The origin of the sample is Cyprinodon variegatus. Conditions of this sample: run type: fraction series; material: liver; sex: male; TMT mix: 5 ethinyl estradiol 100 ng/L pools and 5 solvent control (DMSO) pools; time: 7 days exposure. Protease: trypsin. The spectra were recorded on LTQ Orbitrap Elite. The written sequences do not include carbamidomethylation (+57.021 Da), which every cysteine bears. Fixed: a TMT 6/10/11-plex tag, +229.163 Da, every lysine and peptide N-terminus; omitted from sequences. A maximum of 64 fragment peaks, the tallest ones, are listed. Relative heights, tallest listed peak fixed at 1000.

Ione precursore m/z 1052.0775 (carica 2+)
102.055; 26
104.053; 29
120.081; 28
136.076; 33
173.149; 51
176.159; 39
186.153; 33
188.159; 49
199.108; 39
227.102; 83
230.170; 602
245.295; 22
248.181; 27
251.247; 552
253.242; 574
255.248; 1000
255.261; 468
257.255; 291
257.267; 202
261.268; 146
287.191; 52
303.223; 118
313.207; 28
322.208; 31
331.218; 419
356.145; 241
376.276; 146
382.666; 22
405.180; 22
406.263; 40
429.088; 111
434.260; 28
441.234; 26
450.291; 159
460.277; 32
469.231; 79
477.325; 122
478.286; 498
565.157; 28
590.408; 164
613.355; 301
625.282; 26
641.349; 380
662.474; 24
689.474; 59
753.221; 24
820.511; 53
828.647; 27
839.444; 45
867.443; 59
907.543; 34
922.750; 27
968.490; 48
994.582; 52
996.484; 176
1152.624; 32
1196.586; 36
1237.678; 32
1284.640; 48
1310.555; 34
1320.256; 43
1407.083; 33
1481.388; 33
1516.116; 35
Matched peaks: 376.276 -> y1, 477.325 -> y2, 590.408 -> y3, 689.474 -> y4, 820.511 -> y5, 907.543 -> y6, 994.582 -> y7, 331.218 -> b1, 478.286 -> b2, 641.349 -> b3, 867.443 -> b5, 996.484 -> b6, 460.277 -> b2-H2O, 303.223 -> a1, 450.291 -> a2, 613.355 -> a3, 839.444 -> a5, 968.490 -> a6, 356.145 -> int(PEE), 405.180 -> int(SSMV), 469.231 -> int(PEEI), 102.055 -> immonium E, 104.053 -> immonium M, 120.081 -> immonium F, 136.076 -> immonium Y, 230.170 -> whole tag
Ranking:
#1 TFYPEEISSMVLTK, probability 99%
PTMs: only the fixed ones
Chemical formula: C91[13C]8H157N17[15N]2O28S
Intensity explained: 47%
Neutral mass: 2102.140 Da
Residues the ladder does not order: P4-E5